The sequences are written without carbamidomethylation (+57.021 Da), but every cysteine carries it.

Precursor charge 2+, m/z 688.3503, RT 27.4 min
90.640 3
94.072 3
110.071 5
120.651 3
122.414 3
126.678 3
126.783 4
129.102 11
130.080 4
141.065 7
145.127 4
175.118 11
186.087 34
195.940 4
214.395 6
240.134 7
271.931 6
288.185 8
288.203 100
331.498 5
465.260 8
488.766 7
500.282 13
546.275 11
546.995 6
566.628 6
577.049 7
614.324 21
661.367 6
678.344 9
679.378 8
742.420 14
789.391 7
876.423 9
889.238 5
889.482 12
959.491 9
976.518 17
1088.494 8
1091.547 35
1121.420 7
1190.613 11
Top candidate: ANVDSFKNPDIR (secure)
Mods: none | Matched intensity: 67% | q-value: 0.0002
Annotated peaks: {"y1": 175.118, "b2": 186.087, "y2": 288.203, "y8++": 488.766, "y4": 500.282, "y9++": 546.275, "y5": 614.324, "y6": 742.420, "b8": 876.423, "y7": 889.482, "y8-NH3": 959.491, "y8": 976.518, "b10": 1088.494, "y9": 1091.547, "y10": 1190.613}

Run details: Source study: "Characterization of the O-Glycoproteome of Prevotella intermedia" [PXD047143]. The sample was taken from Prevotella intermedia ATCC 25611 = DSM 20706. The sample: strain: ATCC 25611. Protease for the digest: trypsin. Acquisition was done on Orbitrap Fusion Lumos.